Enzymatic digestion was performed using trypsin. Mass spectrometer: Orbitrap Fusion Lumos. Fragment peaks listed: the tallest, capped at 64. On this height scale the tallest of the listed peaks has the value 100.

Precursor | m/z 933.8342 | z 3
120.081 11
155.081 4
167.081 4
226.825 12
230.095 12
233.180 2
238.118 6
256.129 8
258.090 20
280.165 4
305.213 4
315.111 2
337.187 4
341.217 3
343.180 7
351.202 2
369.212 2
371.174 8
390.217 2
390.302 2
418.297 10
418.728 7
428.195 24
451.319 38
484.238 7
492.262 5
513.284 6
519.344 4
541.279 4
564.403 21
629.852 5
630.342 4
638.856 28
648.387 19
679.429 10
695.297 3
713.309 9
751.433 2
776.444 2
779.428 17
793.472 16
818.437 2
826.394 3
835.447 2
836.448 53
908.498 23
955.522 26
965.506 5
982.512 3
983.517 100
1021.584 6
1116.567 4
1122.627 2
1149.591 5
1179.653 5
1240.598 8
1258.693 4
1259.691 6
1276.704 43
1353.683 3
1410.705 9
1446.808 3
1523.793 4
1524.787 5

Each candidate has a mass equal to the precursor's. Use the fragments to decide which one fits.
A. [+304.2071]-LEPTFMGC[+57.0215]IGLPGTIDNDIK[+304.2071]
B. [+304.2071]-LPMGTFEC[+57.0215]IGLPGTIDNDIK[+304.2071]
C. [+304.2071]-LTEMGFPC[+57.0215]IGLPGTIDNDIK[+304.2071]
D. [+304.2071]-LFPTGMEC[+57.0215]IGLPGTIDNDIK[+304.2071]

[+304.2071]-LTEMGFPC[+57.0215]IGLPGTIDNDIK[+304.2071], listed as C.

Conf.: 99%
Annotated peaks: [(120.081, "imm. F"), (155.081, "int. PG"), (230.095, "int. PC[+57.0215]-CO"), (238.118, "int. PGT-H2O"), (256.129, "int. PGT"), (258.090, "int. PC[+57.0215]"), (305.213, "intact tag"), (369.212, "int. LPGT"), (371.174, "int. PC[+57.0215]I"), (390.302, "a1"), (418.297, "b1"), (428.195, "int. PC[+57.0215]IG"), (451.319, "y1"), (484.238, "int. PGTID"), (519.344, "b2"), (541.279, "int. PC[+57.0215]IGL"), (564.403, "y2"), (629.852, "y9-H2O++"), (630.342, "y9-NH3++"), (638.856, "y9++"), (648.387, "b3"), (679.429, "y3"), (751.433, "a4"), (776.444, "y4-NH3"), (779.428, "b4"), (793.472, "y4"), (818.437, "b5-H2O"), (836.448, "b5"), (908.498, "y5"), (955.522, "a6"), (965.506, "b6-H2O"), (983.517, "b6"), (1021.584, "y6"), (1122.627, "y7"), (1179.653, "y8"), (1240.598, "b8"), (1258.693, "y9-H2O"), (1259.691, "y9-H2O 13C"), (1276.704, "y9"), (1353.683, "b9"), (1410.705, "b10"), (1446.808, "y11"), (1523.793, "b11"), (1524.787, "b11 13C")]